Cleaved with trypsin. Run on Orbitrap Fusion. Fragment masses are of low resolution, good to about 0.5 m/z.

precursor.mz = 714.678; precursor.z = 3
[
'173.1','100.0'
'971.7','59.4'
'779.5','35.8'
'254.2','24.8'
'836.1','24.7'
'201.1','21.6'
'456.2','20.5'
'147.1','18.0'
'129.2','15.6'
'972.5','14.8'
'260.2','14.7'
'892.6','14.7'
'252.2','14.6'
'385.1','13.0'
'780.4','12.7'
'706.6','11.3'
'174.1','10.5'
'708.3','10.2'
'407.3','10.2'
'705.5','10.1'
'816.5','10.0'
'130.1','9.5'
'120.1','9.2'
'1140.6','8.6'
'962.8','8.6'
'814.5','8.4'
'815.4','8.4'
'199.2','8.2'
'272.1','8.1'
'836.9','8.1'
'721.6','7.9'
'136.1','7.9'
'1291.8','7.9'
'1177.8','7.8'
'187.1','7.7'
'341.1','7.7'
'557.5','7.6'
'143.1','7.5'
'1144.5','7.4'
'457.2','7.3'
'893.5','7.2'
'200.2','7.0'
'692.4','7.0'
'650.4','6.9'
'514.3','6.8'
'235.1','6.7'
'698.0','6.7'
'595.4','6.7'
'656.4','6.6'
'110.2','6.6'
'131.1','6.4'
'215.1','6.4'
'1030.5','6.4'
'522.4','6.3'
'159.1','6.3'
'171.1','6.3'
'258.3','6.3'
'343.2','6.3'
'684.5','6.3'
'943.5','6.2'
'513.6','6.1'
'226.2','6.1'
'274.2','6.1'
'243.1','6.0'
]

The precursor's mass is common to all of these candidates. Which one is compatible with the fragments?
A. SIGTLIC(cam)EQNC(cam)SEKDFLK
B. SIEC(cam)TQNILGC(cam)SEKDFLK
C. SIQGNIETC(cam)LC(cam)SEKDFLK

Best fit: A
b and y ions matched in the spectrum: 14 for A, 10 for B and 10 for C.

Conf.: 99%
Fragment ions:
173.1: a2
971.7: y16^2
779.5: y12^2 or y6
836.1: y13^2
201.1: b2
147.1: y1
129.2: y1-18
260.2: y2
892.6: y14^2
407.3: y3
120.1: imm F
1140.6: y9
341.1: b4-18
650.4: y5
522.4: y4
258.3: b3
243.1: y2-17